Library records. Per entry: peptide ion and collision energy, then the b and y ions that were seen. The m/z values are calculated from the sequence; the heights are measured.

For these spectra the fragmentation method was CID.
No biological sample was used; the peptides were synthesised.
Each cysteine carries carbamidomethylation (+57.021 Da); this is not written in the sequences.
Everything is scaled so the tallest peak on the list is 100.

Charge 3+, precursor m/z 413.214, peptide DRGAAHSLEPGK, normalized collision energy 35
937.4486; 4 = b9
838.4418; 1 = y8
808.4060; 1 = b8
767.4046; 1 = y7
695.3220; 1 = b7
630.3457; 56 = y6
608.2899; 7 = b6
546.2651; 42 = b11^2
543.3137; 16 = y5
517.7543; 4 = b10^2
483.7538; 3 = y10^2
471.2310; 32 = b5
469.2279; 89 = b9^2
455.2431; 11 = y9^2
430.2296; 5 = y4
404.7067; 16 = b8^2
400.1939; 2 = b4
384.2060; 13 = y7^2
348.1646; 38 = b7^2
329.1568; 1 = b3
315.6765; 3 = y6^2
304.6486; 63 = b6^2
301.1870; 100 = y3
272.1605; 1 = y5^2
272.1353; 1 = b2
204.1343; 4 = y2
165.0820; 1 = b3^2
147.1128; 7 = y1
136.5713; 1 = b2^2

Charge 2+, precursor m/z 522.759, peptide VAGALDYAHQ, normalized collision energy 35
945.4424; 11 = y9
898.4418; 12 = b9
874.4053; 100 = y8
817.3839; 8 = y7
761.3828; 8 = b8
746.3468; 88 = y6
690.3457; 11 = b7
633.2627; 88 = y5
527.2824; 1 = b6
518.2358; 2 = y4
473.2249; 18 = y9^2
449.7245; 2 = b9^2
437.7063; 13 = y8^2
412.2554; 37 = b5
409.1956; 1 = y7^2
373.6770; 4 = y6^2
355.1725; 13 = y3
299.1714; 25 = b4
284.1353; 16 = y2
228.1343; 15 = b3
171.1128; 16 = b2
147.0764; 1 = y1

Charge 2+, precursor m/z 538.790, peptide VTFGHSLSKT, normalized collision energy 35
977.5051; 5 = y9
957.5153; 14 = b9
876.4574; 51 = y8
829.4203; 53 = b8
742.3882; 26 = b7
729.3890; 30 = y7
672.3675; 14 = y6
629.3042; 11 = b6
542.2722; 4 = b5
489.2562; 47 = y9^2
479.2613; 100 = b9^2
448.2766; 6 = y4
438.7323; 80 = y8^2
415.2138; 1 = b8^2
405.2133; 4 = b4
365.1981; 3 = y7^2
348.1918; 1 = b3
336.6874; 8 = y6^2
335.1925; 10 = y3
315.1557; 1 = b6^2
268.1579; 1 = y5^2
248.1605; 9 = y2
201.1234; 19 = b2

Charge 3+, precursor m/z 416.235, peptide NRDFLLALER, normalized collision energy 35
830.4519; 4 = b7
759.4148; 16 = b6
714.4509; 1 = y6
646.3307; 53 = b5
601.3668; 35 = y5
566.8273; 1 = y9^2
536.7929; 6 = b9^2
533.2466; 12 = b4
488.2827; 100 = y4
472.2716; 32 = b8^2
431.2633; 1 = y7^2
386.1783; 1 = b3
380.2110; 94 = b6^2
357.7291; 4 = y6^2
323.6690; 27 = b5^2
304.1616; 31 = y2
301.1870; 61 = y5^2
271.1513; 1 = b2
267.1270; 1 = b4^2
244.6450; 30 = y4^2
209.1264; 4 = y3^2
175.1190; 20 = y1

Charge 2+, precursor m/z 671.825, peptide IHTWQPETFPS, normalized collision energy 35
1140.5472; 100 = b9
1092.4996; 1 = y9
993.4789; 19 = b8
991.4520; 1 = y8
892.4312; 9 = b7
805.3727; 3 = y7
763.3886; 1 = b6
677.3141; 5 = y6
666.3358; 11 = b5
619.3036; 27 = b10^2
615.2829; 2 = y10^2
580.2613; 5 = y5
570.7773; 7 = b9^2
538.2772; 4 = b4
497.2431; 3 = b8^2
451.2187; 2 = y4
382.1979; 1 = b6^2
352.1979; 2 = b3
350.1711; 11 = y3
251.1503; 3 = b2
203.1026; 24 = y2

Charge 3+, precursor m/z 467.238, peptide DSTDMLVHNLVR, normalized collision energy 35
1126.5198; 1 = b10
1013.4357; 1 = b9
981.5662; 1 = y8
899.3928; 1 = b8
850.5258; 1 = y7
762.3339; 1 = b7
737.4417; 1 = y6
663.2654; 1 = b6
642.8401; 1 = y11^2
638.3733; 1 = y5
613.2977; 1 = b11^2
599.3240; 100 = y10^2
563.7635; 2 = b10^2
550.1813; 2 = b5
548.8002; 34 = y9^2
507.2215; 1 = b9^2
501.3144; 2 = y4
491.2867; 19 = y8^2
425.7665; 13 = y7^2
419.1409; 2 = b4
387.2714; 1 = y3
369.2245; 10 = y6^2
319.6903; 8 = y5^2
304.1139; 1 = b3
274.1874; 4 = y2
251.1608; 1 = y4^2
203.0663; 8 = b2
175.1190; 8 = y1

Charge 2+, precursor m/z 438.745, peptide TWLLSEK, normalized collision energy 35
775.4349; 3 = y6
730.3770; 1 = b6
601.3344; 1 = b5
589.3555; 100 = y5
514.3024; 2 = b4
476.2715; 16 = y4
401.2183; 9 = b3
388.2211; 2 = y6^2
363.1874; 8 = y3
295.1814; 1 = y5^2
288.1343; 55 = b2
276.1554; 1 = y2
147.1128; 1 = y1

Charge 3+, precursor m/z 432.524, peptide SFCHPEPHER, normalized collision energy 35
1061.4581; 1 = y8
901.4275; 1 = y7
855.3454; 1 = b7
764.3686; 22 = y6
758.2927; 21 = b6
667.3158; 1 = y5
629.2501; 1 = b5
604.7669; 12 = y9^2
561.2271; 2 = b9^2
538.2732; 22 = y4
532.1973; 88 = b4
531.2327; 100 = y8^2
496.7058; 2 = b8^2
451.2174; 18 = y7^2
441.2205; 9 = y3
395.1384; 3 = b3
382.6879; 36 = y6^2
379.6500; 6 = b6^2
334.1616; 1 = y5^2
304.1616; 6 = y2
269.6403; 62 = y4^2
266.6023; 1 = b4^2
235.1077; 17 = b2
221.1139; 4 = y3^2
175.1190; 3 = y1
152.5844; 1 = y2^2